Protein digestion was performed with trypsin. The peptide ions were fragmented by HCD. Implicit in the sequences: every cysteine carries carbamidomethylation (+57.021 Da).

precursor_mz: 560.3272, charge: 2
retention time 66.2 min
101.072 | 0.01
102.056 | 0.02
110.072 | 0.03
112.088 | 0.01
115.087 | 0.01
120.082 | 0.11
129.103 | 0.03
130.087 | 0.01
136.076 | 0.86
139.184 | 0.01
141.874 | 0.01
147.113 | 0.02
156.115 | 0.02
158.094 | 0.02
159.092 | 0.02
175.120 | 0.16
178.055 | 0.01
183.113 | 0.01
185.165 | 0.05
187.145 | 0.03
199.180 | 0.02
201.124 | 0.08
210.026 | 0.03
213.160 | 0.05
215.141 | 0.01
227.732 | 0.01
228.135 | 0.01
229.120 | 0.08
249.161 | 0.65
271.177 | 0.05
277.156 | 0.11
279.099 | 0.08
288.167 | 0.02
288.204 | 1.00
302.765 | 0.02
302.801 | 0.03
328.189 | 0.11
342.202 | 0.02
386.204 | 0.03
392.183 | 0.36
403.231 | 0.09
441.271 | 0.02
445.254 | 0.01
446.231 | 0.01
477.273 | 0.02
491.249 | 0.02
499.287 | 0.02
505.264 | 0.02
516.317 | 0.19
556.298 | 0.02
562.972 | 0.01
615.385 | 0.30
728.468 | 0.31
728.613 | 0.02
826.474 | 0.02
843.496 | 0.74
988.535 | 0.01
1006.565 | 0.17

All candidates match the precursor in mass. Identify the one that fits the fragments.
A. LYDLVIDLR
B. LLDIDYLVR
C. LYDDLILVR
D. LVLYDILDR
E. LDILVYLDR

A
Matches among the b and y ions: 11 for A, 3 for B, 6 for C, 5 for D and 5 for E.

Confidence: secure
What each peak is: R-NH3 immonium at 112.09, Y immonium at 136.08, y1-NH3 at 158.09, y1 at 175.12, int(LV-CO) at 185.17, int(DL-CO) at 201.12, int(LV) at 213.16, int(DL) at 229.12, a2 at 249.16, y2-NH3 at 271.18, b2 at 277.16, int(YD) at 279.10, y2 at 288.20, int(DLV) at 328.19, int(IDL) at 342.20, y3-NH3 at 386.20, b3 at 392.18, y3 at 403.23, int(DLVI) at 441.27, a4 at 477.27, int(YDLV) at 491.25, y4-NH3 at 499.29, b4 at 505.26, y4 at 516.32, y5 at 615.39, y6 at 728.47, y7-NH3 at 826.47, y7 at 843.50, y8 at 1006.57